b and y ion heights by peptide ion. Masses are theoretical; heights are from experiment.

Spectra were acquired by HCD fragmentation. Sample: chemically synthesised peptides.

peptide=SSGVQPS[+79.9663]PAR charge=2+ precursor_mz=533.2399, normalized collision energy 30
607.260: 1000 = y5
331.161: 320 = b4
232.093: 230 = b3
459.220: 160 = b5
891.408: 160 = y8
343.209: 140 = y3
175.071: 100 = b2
510.207: 80 = y4
735.319: 80 = y6
175.119: 70 = y1
368.163: 70 = y6++
304.134: 60 = y5++

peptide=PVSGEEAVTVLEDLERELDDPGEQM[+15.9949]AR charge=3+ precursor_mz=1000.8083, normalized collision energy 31
804.367: 1000 = y7
1402.648: 410 = y25++
197.128: 380 = b2
1116.526: 270 = y19++
919.394: 230 = y8
284.160: 190 = b3
670.304: 180 = b7
470.225: 150 = b5
1201.579: 150 = y21++
1166.060: 130 = y20++
599.267: 120 = b6
769.373: 120 = b8
837.891: 120 = y14++
1266.100: 100 = y22++
1359.132: 100 = y24++
1016.468: 80 = y17++
1099.029: 80 = b20++
341.182: 50 = b4
959.926: 50 = y16++
1041.516: 50 = b19++
1066.002: 50 = y18++
175.119: 40 = y1
895.405: 40 = y15++
1452.182: 40 = y26++
521.250: 30 = y4
716.828: 30 = y12++
1330.621: 30 = y23++
870.420: 20 = b9
246.156: 10 = y2
402.687: 10 = y7++

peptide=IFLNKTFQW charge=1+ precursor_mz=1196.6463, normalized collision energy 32
261.160: 1000 = b2
717.429: 970 = b6
709.367: 530 = y5
992.556: 530 = b8
864.498: 480 = b7
374.244: 370 = b3
616.382: 330 = b5
823.410: 290 = y6

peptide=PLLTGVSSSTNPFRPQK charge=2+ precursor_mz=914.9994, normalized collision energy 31
211.144: 1000 = b2
1248.633: 730 = y11
324.228: 380 = b3
772.446: 340 = y6
372.224: 330 = y3
1404.723: 320 = y13
1505.771: 280 = y14
809.931: 250 = y15++
1161.601: 250 = y10
482.297: 200 = b5
1074.569: 180 = y9
581.366: 160 = b6
425.276: 140 = b4
886.489: 140 = y7
753.389: 130 = y14++
1457.775: 130 = b14
147.113: 120 = y1
987.537: 120 = y8
1347.702: 110 = y12
528.325: 100 = y4
1618.855: 90 = y15
668.398: 70 = b7
866.473: 70 = y16++
755.430: 60 = b8
702.865: 50 = y13++
1057.552: 50 = b11
842.462: 40 = b9
674.354: 30 = y12++
729.391: 30 = b14++